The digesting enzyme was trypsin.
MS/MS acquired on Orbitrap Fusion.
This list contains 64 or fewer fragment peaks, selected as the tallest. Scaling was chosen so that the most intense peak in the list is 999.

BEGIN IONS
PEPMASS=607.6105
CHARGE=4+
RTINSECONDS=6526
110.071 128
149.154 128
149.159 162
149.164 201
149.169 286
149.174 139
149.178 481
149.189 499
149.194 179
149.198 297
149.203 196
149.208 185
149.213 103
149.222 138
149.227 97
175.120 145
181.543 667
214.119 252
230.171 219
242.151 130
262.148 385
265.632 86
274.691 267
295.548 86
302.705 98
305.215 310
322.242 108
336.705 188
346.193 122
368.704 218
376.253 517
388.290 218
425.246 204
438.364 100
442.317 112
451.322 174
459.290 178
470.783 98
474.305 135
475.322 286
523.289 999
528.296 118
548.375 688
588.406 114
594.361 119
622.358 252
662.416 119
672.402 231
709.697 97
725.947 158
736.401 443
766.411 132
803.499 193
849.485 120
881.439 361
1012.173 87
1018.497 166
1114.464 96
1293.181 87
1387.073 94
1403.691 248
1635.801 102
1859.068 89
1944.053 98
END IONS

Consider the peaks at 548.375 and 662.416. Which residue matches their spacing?
The gap equals 114.041 and corresponds to asparagine (N), which has a residue mass of 114.043.

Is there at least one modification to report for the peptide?
Yes. The peptide carries the following: a TMTpro tag on the N-terminus, oxidation on M2, a TMTpro tag on K9 and a TMTpro tag on K13.

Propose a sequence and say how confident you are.
[TMTpro]-AM[Oxidation]VNLQIQK[TMTpro]DNPK[TMTpro]
Probability correct: 0.99

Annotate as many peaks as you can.
y2(2+) 274.691 | tag ion 305.215 | b1 376.253 | y1 451.322 | b2-CH4SO 459.290 | b2 523.289 | y2 548.375 | a3 594.361 | b3 622.358 | y3 662.416 | b4-CH4SO 672.402 | y7(2+) 725.947 | b4 736.401 | b5 849.485